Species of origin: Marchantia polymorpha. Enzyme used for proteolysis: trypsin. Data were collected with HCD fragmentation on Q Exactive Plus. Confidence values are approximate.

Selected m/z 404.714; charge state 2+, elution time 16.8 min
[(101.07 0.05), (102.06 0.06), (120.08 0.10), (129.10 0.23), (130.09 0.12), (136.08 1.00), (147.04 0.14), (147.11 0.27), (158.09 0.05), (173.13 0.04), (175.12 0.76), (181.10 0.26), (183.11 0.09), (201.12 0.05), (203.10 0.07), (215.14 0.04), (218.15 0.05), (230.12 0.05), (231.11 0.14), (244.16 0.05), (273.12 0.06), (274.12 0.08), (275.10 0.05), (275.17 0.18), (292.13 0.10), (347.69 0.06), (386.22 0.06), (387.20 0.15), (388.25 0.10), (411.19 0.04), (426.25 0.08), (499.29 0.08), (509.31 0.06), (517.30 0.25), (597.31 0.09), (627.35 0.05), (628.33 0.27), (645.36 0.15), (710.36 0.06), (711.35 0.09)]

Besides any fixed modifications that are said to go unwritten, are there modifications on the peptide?
None to report.

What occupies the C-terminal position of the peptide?
Lysine (K).

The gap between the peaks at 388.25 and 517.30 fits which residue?
The gap equals 129.05 and corresponds to glutamate (E), which has a residue mass of 129.04.

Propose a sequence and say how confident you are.
  YQEIGAK (near certain)

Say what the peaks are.
101.07: immonium Q, 102.06: immonium E, 129.10: y1-H2O, 130.09: y1-NH3, 136.08: immonium Y, 147.11: y1, 201.12: y2-NH3, 218.15: y2, 274.12: b2-H2O, 275.10: b2-NH3, 275.17: y3, 292.13: b2, 388.25: y4, 499.29: y5-H2O, 517.30: y5, 627.35: y6-H2O, 628.33: y6-NH3, 645.36: y6

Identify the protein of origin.
AAA+ ATPase domain-containing protein (Mp_3g02030, A0AAF6AWH5), residues 382 to 388 (not unique: other genes encoding it, 1).

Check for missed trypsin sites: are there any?
There are none.

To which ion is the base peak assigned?
The peak at m/z 136.08 is immonium Y: the immonium ion of tyrosine.

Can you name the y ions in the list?
y1, y2, y3, y4, y5 and y6.